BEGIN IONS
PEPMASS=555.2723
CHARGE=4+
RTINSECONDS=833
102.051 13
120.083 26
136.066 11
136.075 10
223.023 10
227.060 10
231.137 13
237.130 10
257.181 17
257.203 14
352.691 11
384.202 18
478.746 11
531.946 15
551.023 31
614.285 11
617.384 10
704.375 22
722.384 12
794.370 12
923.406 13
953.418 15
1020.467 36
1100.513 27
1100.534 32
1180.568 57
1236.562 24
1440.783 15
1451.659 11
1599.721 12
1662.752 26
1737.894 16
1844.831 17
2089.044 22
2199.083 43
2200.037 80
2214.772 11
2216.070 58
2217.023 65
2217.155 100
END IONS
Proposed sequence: EDLKVHFLTDPENEM(ox)KEK [very likely, 90%]
Chemical formula: C96H152N24O34S | Calculated mass: 2217.0623 Da | Explained intensity: 32% | Bonds covered: 6 of 17 | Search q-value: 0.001 | Precursor neutral mass: 2217.060 Da | Stretches of unproven order: D2-H6, F7-L8, T9-D10, N13-K18
Marked peaks:
| m/z | ion |
|---|---|
| 102.051 | a1 |
| 120.083 | imm(F) |
| 227.060 | b2-H2O |
| 352.691 | b6-H2O^2+ |
| 384.202 | internal VHF |
| 551.023 | prec-NH3^4+ |
| 704.375 | b6-H2O |
| 722.384 | b6 |
| 794.370 | y6 |
| 923.406 | y7 |
| 1020.467 | y8 |
| 1180.568 | b10-H2O |
| 1236.562 | y10 |
| 2089.044 | y17 |

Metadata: Sample source (organism): Homo sapiens. No protease was added before measurement. Instrument = TripleTOF 5600.